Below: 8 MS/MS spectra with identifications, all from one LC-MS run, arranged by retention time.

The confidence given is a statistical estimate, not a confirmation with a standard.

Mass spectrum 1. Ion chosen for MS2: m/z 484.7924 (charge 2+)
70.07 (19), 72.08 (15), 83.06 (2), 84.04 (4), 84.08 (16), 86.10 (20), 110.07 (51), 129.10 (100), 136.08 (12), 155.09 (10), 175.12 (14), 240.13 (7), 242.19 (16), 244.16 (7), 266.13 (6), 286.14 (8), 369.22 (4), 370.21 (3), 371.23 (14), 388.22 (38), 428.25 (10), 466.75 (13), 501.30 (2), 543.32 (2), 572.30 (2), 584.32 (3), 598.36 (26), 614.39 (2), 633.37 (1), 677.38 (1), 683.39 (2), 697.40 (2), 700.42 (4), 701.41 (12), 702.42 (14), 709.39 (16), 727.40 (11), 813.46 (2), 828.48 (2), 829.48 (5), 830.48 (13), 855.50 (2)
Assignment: LKEPLPSGK
Posterior probability: 99%
Precursor mass error: +0.0 ppm; Cleavages seen: 5 of 8; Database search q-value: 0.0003; Protein match: Lysine-specific demethylase 5B (Kdm5b, Q80Y84); Order taken from the database: P6-K9
Assigned peaks: 388.22 y4+; 501.30 y5+; 598.36 y6+; 727.40 y7+; 855.50 y8+; 428.25 y8++; 242.19 b2+; 371.23 b3+; 129.10 y1-H2O+; 370.21 y4-H2O+; 709.39 y7-H2O+; 70.07 immonium P; 84.04 immonium E-H2O; 84.08 immonium K-NH3; 86.10 immonium L/I

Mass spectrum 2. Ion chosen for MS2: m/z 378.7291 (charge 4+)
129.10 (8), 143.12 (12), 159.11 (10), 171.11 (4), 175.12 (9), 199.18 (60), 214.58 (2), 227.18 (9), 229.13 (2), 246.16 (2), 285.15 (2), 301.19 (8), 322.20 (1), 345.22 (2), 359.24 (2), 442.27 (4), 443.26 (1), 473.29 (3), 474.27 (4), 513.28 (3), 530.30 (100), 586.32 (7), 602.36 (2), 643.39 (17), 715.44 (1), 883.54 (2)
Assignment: SVNSKIPALKEGLR
Posterior probability: 90%
Precursor mass error: +2.8 ppm; Cleavages seen: 6 of 13; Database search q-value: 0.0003; Protein match: Kinesin-like protein KIF2C (Kif2c, Q922S8); Order taken from the database: S1-I6, P7-A8, G12-L13
Assigned peaks: 175.12 y1+; 345.22 y3+; 474.27 y4+; 602.36 y5+; 715.44 y6+; 883.54 y8+; 442.27 y8++; 159.11 a2+

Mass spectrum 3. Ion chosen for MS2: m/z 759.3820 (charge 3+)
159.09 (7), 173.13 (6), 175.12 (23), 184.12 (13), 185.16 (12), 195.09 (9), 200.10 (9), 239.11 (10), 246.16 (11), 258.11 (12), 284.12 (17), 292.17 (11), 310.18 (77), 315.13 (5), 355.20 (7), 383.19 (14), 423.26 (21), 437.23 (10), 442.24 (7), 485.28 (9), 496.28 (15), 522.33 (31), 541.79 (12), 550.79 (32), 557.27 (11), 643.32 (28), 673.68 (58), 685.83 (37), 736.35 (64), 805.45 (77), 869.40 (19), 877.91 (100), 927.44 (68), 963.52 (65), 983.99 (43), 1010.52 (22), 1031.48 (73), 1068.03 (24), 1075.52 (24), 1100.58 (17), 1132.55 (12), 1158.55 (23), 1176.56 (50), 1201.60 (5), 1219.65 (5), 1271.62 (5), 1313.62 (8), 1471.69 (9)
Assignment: AADGPSYRGSITHGTPADVLYK
Posterior probability: 90%
Precursor mass error: +0.4 ppm; Cleavages seen: 10 of 21; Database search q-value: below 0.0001; Protein match: Nuclear receptor corepressor 2 (Ncor2, Q9WU42); Order taken from the database: A1-D3, P5-I11, P16-D18, Y21-K22
Assigned peaks: 310.18 y2+; 423.26 y3+; 522.33 y4+; 805.45 y7+; 963.52 y9+; 1100.58 y10+; 550.79 y10++; 673.68 y19+++; 258.11 b3+; 315.13 b4+; 1075.52 b11+; 1176.56 b12+; 1313.62 b13+; 685.83 b14++; 1471.69 b15+; 736.35 b15++; 877.91 b18++; 927.44 b19++; 983.99 b20++; 292.17 y2-H2O+; 541.79 y10-H2O++; 1158.55 b12-H2O+; 195.09 internal HG; 239.11 internal TH; 284.12 internal PAD; 383.19 internal PADV; 496.28 internal PADVL

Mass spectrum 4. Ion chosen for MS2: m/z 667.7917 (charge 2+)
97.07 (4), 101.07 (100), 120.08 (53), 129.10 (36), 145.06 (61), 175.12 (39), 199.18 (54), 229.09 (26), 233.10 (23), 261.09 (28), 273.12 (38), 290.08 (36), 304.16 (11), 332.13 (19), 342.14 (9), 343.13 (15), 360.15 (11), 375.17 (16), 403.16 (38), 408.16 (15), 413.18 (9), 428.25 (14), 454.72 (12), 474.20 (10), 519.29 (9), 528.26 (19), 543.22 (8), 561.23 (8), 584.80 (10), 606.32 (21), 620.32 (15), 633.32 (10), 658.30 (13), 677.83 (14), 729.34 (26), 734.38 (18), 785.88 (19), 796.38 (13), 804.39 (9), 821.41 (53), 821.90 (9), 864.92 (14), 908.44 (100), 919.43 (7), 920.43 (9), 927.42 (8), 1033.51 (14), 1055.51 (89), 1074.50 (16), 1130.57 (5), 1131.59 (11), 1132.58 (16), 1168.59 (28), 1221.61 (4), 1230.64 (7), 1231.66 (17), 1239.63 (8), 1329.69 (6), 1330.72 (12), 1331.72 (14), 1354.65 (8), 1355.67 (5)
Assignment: MEFMYSGVENK
Posterior probability: 90%
Precursor mass error: +0.4 ppm; Cleavages seen: 4 of 10; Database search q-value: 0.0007; Protein match: Integrator complex subunit 4 (Ints4, Q8CIM8); Order taken from the database: M1-E2, S6-K11
Assigned peaks: 633.32 y6+; 796.38 y7+; 927.42 y8+; 1074.50 y9+; 261.09 b2+; 408.16 b3+; 129.10 y1-H2O+; 233.10 a2+; 120.08 immonium F
Likely also present: SGQSALCDALFSSQSSKER, charge 3, m/z 667.65; its peaks: 145.06 b2+; 175.12 y1+; 273.12 b3+; 304.16 y2+; 360.15 b4+; 519.29 y4+; 606.32 y5+; 734.38 y6+; 821.41 y7+; 908.44 y8+; 1055.51 y9+; 1168.59 y10+; 1239.63 y11+

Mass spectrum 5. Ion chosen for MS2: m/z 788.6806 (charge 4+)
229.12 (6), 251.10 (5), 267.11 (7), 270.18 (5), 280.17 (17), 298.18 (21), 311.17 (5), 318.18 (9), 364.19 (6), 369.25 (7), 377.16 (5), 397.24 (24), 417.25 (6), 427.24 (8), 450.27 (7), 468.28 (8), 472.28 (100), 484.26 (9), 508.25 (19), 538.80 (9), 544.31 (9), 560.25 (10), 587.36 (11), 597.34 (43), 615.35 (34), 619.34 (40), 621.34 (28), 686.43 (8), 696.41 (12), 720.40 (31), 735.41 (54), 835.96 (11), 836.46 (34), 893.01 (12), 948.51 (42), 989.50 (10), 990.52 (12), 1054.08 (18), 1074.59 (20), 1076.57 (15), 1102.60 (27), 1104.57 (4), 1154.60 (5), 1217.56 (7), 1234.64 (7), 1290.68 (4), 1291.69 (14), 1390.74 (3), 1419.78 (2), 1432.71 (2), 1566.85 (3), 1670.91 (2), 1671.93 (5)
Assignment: HEQILVLDPPSDLKFKGPFTDVVTTNLK
Posterior probability: 90%
Precursor mass error: -1.0 ppm; Cleavages seen: 10 of 27; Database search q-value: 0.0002; Protein match: Vesicle-associated membrane protein-associated protein A (Vapa, Q9WV55); Order taken from the database: H1-E2, Q3-I4, P10-K14, G17-K28
Assigned peaks: 1291.69 y12+; 1419.78 y13+; 1566.85 y14+; 1054.08 y19++; 1102.60 y20++; 735.41 y20+++; 267.11 b2+; 508.25 b4+; 621.34 b5+; 311.17 b5++; 720.40 b6+; 417.25 b7++; 948.51 b8+; 377.16 b3-H2O+

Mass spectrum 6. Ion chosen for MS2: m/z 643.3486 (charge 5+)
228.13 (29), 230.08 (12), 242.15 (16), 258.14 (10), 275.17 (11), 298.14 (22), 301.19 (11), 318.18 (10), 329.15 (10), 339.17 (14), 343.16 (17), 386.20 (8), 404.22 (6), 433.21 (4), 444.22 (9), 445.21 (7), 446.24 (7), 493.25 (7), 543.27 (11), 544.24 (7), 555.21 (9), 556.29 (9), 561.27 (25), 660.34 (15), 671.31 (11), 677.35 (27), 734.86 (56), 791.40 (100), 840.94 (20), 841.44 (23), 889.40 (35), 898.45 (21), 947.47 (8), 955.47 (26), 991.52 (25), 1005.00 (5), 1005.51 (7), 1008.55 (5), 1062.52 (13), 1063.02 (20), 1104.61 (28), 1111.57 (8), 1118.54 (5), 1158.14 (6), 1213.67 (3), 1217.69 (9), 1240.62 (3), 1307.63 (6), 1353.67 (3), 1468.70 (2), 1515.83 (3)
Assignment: DSLQVQVQGNQIHHLGQLLLEEYRLPGK
Posterior probability: 90%
Precursor mass error: -1.1 ppm; Cleavages seen: 8 of 27; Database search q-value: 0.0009; Protein match: Eukaryotic translation initiation factor 2D (Eif2d, Q61211); Order taken from the database: D1-V5, Q6-Q8, N10-L15, G16-L18, E21-L25, P26-K28
Assigned peaks: 301.19 y3+; 991.52 y8+; 1104.61 y9+; 1217.69 y10+; 1515.83 y13+; 1158.14 y20++; 543.27 b5+; 898.45 b8+; 955.47 b9+; 1213.67 y21-NH3++; 298.14 b3-H2O+; 840.94 b15-NH3++; 493.25 internal NQIH; 841.44 b15-NH3++ iso1
Likely also present: FAVQDVNDVLDLEWDRHLEQK, charge 4, m/z 643.07; its peaks: 275.17 y2+; 318.18 b3+; 404.22 y3+; 561.27 b5+; 660.34 b6+; 889.40 b8+; 1111.57 y8+

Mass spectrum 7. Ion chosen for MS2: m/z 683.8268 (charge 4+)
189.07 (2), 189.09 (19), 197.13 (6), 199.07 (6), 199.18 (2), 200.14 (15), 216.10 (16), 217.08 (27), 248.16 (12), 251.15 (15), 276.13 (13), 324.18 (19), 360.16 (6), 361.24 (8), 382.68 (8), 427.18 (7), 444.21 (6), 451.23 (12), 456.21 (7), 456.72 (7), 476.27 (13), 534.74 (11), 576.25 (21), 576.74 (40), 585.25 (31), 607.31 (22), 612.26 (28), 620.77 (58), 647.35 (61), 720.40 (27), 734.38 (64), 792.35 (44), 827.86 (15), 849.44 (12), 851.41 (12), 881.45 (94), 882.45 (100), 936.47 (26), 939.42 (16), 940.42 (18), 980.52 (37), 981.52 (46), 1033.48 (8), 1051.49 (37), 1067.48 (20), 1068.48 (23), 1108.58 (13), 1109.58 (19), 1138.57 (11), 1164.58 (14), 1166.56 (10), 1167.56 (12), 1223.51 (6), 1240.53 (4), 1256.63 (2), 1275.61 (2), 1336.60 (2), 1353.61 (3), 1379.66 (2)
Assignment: QYSHHSSVQDAISQLDSELMDITK
Posterior probability: 99%
Precursor mass error: +0.8 ppm; Cleavages seen: 12 of 23; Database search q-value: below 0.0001; Protein match: Nuclear pore complex protein Nup155 (Nup155, Q99P88); Order taken from the database: Q1-D10, S13-Q14, T23-K24
Assigned peaks: 248.16 y2+; 361.24 y3+; 476.27 y4+; 607.31 y5+; 720.40 y6+; 849.44 y7+; 936.47 y8+; 1051.49 y9+; 1164.58 y10+; 1379.66 y12+; 585.25 b10++; 1240.53 b11+; 620.77 b11++; 1353.61 b12+; 1033.48 y9-H2O+; 1275.61 y11-NH3+; 576.25 b10-H2O++; 576.74 b10-NH3++; 1223.51 b11-NH3+; 612.26 b11-NH3++; 1336.60 b12-NH3+; 360.16 internal LMD; 444.21 internal SQLD

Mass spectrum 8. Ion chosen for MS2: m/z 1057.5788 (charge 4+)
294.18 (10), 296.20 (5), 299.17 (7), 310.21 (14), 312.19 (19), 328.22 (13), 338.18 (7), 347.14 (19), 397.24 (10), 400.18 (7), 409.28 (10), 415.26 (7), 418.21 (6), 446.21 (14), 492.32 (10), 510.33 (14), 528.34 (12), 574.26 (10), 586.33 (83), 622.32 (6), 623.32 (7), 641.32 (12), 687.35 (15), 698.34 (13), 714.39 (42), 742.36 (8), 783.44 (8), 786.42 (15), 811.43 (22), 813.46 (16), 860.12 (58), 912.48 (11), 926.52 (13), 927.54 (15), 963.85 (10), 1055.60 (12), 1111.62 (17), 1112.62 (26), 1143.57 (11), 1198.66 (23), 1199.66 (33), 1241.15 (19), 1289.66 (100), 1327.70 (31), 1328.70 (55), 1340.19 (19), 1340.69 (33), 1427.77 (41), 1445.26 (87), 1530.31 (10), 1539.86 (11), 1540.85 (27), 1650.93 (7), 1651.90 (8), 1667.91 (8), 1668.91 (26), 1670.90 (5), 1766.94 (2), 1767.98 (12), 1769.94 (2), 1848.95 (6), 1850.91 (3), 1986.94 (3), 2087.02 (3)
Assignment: ILTVTPSSQLQGLPLTPPVVVTHGVQIVHSSGELFQEYR
Posterior probability: 90%
Precursor mass error: +2.9 ppm; Cleavages seen: 11 of 38; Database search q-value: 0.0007; Protein match: Msx2-interacting protein (Spen, Q62504); Order taken from the database: I1-T3, V4-T5, P6-Q11, G12-L13, P14-L15, P18-V21, T22-H23, G24-L34, F35-E37, Y38-R39
Assigned peaks: 338.18 y2+; 742.36 y5+; 1848.95 y16+; 2087.02 y18+; 1241.15 y22++; 1289.66 y23++; 860.12 y23+++; 1340.19 y24++; 1445.26 y26++; 963.85 y26+++; 1530.31 y28++; 328.22 b3+; 528.34 b5+; 310.21 b3-H2O+; 409.28 b4-H2O+; 510.33 b5-H2O+; 294.18 internal PPV; 296.20 internal PVV; 299.17 internal LQG; 312.19 internal PLT; 400.18 internal PSSQ; 415.26 internal LTVT; 492.32 internal PPVVV; 641.32 internal PSSQLQ; 1340.69 y24++ iso1

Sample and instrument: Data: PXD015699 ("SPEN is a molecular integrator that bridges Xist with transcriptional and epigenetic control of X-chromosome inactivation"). The specimen is from Mus musculus. Experimental condition: material: nuclear extract; extract: GFP-trap immunoprecipitate. Proteins were cut into peptides with trypsin. For these measurements the instrument was Q Exactive HF-X and fragmentation was done by HCD.